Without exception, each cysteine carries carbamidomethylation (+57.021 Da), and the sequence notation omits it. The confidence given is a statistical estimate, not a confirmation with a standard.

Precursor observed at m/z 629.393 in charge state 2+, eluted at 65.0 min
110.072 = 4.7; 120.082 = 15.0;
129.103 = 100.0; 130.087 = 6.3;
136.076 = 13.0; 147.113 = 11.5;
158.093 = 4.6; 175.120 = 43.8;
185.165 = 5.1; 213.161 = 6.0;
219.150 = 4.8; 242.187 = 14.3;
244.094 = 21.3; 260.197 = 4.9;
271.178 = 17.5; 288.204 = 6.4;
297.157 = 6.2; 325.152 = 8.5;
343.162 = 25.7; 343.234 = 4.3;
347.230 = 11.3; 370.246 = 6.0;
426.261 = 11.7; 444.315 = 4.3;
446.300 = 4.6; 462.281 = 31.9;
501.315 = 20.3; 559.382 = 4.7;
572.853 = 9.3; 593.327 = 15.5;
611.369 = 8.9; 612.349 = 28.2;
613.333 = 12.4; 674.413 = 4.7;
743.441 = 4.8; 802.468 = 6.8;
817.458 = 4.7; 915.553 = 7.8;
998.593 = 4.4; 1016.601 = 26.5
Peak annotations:
- 129.103: y1-H2O
- 130.087: y1-NH3
- 147.113: y1
- 242.187: b2
- 260.197: y2
- 343.234: b3
- 347.230: y3
- 446.300: y4
- 559.382: y5
- 572.853: y10^2
- 674.413: y6
- 802.468: y7
- 915.553: y8
- 998.593: b9
- 1016.601: y9
What it could be:
  IKTIQDLVSLK: 99%
Modified residues: none
Calculated mass: 1256.7704 Da
Matched intensity: 40%
From protein: Translocation protein SEC63 homolog (SEC63, Q9UGP8)
Position in protein: 406-416
Species: Homo sapiens

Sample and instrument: The sample was sourced from Homo sapiens. The sample: material: colon tissue; method: LC-MS/MS, Q Exactive HF. The enzyme used for digestion was trypsin. Fragmentation = HCD.